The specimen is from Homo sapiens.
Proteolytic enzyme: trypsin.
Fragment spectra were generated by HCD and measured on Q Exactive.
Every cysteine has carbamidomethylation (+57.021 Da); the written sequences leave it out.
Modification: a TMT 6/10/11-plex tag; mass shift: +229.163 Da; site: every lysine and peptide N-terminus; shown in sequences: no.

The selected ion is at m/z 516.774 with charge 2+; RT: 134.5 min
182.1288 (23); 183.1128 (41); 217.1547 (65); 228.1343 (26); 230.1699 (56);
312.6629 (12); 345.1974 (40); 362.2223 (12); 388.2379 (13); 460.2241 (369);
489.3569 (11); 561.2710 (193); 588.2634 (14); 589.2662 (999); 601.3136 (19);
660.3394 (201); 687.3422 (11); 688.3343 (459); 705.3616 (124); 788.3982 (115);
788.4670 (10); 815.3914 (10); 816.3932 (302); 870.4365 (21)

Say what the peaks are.
y2 at 217.1547; int. VQ at 228.1343; intact tag at 230.1699; b1 at 345.1974; b2 at 460.2241; a3 at 561.2710; b3 at 589.2662; a4 at 660.3394; b4 at 688.3343; a5 at 788.3982; b5 at 816.3932

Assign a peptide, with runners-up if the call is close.
1. DDEVQVV (0.95)

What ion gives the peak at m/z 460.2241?
m/z 460.2241 represents b2, namely the first 2 residues (DD), charge 1+.